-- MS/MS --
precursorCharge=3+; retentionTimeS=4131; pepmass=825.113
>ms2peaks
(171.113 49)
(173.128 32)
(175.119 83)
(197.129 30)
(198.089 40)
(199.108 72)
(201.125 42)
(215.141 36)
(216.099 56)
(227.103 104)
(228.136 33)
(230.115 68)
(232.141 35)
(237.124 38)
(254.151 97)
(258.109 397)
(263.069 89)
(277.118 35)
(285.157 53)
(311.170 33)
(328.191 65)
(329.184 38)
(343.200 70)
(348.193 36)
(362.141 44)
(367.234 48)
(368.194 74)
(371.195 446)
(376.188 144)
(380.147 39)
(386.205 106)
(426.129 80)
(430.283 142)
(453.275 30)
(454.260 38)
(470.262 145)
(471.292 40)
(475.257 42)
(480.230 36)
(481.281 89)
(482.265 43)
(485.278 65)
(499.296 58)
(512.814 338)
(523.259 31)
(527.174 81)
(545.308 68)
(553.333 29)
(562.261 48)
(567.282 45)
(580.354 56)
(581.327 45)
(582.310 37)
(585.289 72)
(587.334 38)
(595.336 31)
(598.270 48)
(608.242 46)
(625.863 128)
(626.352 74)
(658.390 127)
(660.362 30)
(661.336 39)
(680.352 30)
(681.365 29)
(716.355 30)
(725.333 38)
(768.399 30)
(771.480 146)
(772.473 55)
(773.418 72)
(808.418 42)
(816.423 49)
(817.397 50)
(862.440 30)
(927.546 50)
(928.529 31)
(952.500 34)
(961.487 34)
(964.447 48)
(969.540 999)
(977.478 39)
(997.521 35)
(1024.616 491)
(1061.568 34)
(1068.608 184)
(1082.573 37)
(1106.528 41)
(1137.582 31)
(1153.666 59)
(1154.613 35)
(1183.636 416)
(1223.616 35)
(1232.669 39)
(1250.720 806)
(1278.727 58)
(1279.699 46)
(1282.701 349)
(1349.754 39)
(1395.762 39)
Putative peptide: GINTLVTYDM(ox)VPEPK(fo)IIDAALR
Confidence: good
Modified residues: oxidation on M10 and formylation on K15 | Backbone bonds with an ion: 12 of 21 | From protein: Cytochrome c oxidase subunit 5A, mitochondrial (COX5A, P20674) | Taxon: Homo sapiens | Neutral mass: 2472.317 Da
Peak assignments: y11 = 1250.720, y9 = 1024.616, IDAA internal = 371.195, DAA internal = 258.109, y9++ = 512.814, y7 = 771.480, y4 = 430.283, y11++ = 625.863, y6 = 658.390, b4 = 386.205, b5-H2O = 481.281, y1 = 175.119, b4-H2O = 368.194, y5 = 545.308, y10 = 1153.666, b5 = 499.296, b6-H2O = 580.354, b3 = 285.157, b2 = 171.113, PK(fo)I internal = 367.234, b6-NH3 = 581.327, DM(ox)V internal = 362.141, b5-NH3 = 482.265, b10-H2O = 1106.528, a5 = 471.292, TYD internal = 380.147, INT internal = 329.184, b11 = 1223.616

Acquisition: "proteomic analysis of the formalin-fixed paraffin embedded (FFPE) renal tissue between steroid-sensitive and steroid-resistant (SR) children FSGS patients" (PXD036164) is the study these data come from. The sample was sourced from Homo sapiens. The sample: material: kidney biopsy, formalin-fixed paraffin-embedded; clinical group: focal segmental glomerulosclerosis (children). The proteins were cleaved with trypsin. Run on Q Exactive HF, fragmented with HCD.